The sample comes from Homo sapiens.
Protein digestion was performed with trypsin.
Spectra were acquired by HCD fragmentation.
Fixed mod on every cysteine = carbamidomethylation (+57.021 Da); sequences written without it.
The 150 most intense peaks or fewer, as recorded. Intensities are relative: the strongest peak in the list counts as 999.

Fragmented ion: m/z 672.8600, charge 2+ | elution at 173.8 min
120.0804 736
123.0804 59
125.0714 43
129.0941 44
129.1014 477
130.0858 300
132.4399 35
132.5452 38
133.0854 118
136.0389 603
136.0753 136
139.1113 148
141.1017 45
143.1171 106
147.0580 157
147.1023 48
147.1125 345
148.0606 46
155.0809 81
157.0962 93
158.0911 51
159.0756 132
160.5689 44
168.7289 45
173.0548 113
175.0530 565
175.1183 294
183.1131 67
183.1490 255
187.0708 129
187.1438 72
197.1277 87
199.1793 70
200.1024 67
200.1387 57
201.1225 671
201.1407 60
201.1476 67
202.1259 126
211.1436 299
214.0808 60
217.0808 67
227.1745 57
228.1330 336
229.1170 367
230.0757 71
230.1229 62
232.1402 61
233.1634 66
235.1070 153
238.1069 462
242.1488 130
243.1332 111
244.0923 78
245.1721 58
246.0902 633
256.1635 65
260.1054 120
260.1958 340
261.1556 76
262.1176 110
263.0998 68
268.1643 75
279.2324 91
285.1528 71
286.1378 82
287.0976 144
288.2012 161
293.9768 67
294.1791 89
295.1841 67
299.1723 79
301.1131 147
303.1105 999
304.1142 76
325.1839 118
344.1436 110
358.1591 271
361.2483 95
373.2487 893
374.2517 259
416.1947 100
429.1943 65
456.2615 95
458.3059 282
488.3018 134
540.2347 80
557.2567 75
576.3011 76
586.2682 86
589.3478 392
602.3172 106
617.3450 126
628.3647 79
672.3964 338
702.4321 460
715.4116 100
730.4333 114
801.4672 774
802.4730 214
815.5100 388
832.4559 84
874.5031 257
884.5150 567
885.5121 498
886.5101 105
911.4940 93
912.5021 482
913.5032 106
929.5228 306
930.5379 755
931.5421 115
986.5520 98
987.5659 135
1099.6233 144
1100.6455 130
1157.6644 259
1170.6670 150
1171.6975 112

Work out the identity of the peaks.
147.1125: y1, 260.1958: y2, 488.3018: y4, 617.3450: y5, 730.4333: y6, 801.4672: y7, 929.5228: y8, 1099.6233: y10, 1170.6670: y11, 175.0530: b1, 246.0902: b2, 303.1105: b3, 416.1947: b4, 129.1014: y1-H2O, 130.0858: y1-NH3, 912.5021: y8-NH3, 456.2615: y8-H2O 2+, 147.0580: a1, 242.1488: int(AGL), 299.1723: int(GLQ), 358.1591: int(LED), 429.1943: int(ALED), 148.0606: a1 13C, 304.1142: b3 13C, 802.4730: y7 13C, 913.5032: y8-NH3 13C

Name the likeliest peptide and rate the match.
(+43.01)-MAGLQALEDIIK
Certainty: 99%